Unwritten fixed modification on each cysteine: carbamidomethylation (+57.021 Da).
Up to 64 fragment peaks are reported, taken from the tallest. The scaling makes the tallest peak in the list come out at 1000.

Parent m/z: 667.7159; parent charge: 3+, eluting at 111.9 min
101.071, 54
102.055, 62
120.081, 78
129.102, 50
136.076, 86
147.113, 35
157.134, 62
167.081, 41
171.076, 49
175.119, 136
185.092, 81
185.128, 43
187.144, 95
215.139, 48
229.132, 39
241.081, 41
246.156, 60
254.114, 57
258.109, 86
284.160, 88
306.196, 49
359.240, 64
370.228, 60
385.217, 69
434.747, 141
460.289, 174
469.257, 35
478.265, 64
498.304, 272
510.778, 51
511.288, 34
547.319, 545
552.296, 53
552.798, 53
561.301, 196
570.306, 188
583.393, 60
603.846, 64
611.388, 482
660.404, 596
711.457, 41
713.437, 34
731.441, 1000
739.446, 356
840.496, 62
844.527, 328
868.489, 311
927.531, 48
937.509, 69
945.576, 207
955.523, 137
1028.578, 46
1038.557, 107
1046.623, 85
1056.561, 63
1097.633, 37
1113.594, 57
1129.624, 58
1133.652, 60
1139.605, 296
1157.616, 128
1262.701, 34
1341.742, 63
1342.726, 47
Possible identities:
  RVELLQESTTIAISTLAR 99%
Chemical formula: C86H153N25O29
Error: -0.4 ppm
Explained intensity: 86%
From protein: Aminotransferase (aspC, A0AAI8QGV5)
Protein's organism: Helicobacter cinaedi
Order not shown by the fragments: R1-E3
Fragment annotation: Q immonium 101.07 | E immonium 102.06 | b2-NH3++ 120.08 | internal IA-CO 157.13 | y1+ 175.12 | internal IA 185.13 | internal TI-CO 187.14 | internal TI 215.14 | y2-NH3+ 229.13 | y2+ 246.16 | internal QE 258.11 | b5++ 306.20 | y3+ 359.24 | b6++ 370.23 | b3+ 385.22 | b7++ 434.75 | y4+ 460.29 | b8-H2O++ 469.26 | b8++ 478.27 | b4+ 498.30 | y5+ 547.32 | b10-H2O++ 570.31 | a5+ 583.39 | b5+ 611.39 | y6+ 660.40 | y7-H2O+ 713.44 | y7+ 731.44 | b6+ 739.45 | a7+ 840.50 | y8+ 844.53 | b7+ 868.49 | a8+ 927.53 | b8-H2O+ 937.51 | y9+ 945.58 | b8+ 955.52 | a9+ 1028.58 | b9-H2O+ 1038.56 | y10+ 1046.62 | b9+ 1056.56 | a10+ 1129.62 | y11+ 1133.65 | b10-H2O+ 1139.61 | b10+ 1157.62 | y12+ 1262.70 | b12+ 1341.74

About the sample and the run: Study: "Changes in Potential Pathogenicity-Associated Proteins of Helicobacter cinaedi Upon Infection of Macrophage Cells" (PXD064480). The sample was taken from Helicobacter cinaedi CCUG 18818 = ATCC BAA-847. Recorded for this sample: strain: ATCC BAA-847. Proteins were proteolysed with trypsin. MS used: Q Exactive HF.